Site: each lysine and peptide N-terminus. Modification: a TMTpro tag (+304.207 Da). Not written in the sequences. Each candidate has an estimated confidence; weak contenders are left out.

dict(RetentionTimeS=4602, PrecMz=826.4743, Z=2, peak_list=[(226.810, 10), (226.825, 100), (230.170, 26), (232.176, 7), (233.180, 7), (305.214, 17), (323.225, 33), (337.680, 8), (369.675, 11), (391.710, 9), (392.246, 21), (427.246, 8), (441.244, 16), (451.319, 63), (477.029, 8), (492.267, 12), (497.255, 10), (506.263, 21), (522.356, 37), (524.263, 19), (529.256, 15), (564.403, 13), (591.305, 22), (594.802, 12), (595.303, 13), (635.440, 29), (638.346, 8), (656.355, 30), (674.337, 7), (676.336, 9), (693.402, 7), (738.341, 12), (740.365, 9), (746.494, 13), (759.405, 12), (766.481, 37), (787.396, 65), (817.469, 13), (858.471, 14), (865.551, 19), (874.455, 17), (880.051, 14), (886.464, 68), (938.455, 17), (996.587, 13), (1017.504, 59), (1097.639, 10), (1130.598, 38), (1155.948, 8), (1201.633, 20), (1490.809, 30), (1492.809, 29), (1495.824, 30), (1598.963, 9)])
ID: SYTMVMLAK (very high, 99%)
Molecular formula: C62[13C]14H128N12[15N]4O19S2
Bonds covered: 8 of 8
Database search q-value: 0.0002
Source protein: Type I restriction enzyme endonuclease subunit (hsdR, Q6MH63)
Neutral mass: 1650.934 Da
Identified fragments: 886.464 (b5), 787.396 (b4), 451.319 (y1), 1017.504 (b6), 1130.598 (b7), 522.356 (y2), 766.481 (y4), 656.355 (b3), 635.440 (y3), 392.246 (b1), 1201.633 (b8), 865.551 (y5), 305.214 (tag ion), 858.471 (a5), 996.587 (y6), 817.469 (precursor-H2O^2), 759.405 (a4), 1097.639 (y7), 638.346 (b3-H2O)

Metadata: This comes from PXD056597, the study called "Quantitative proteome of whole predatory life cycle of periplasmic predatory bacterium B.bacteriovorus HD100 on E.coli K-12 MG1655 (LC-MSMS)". The biological material was derived from Bdellovibrio bacteriovorus HD100. Enzymatic digestion was performed using trypsin. Acquired on Orbitrap Fusion Lumos.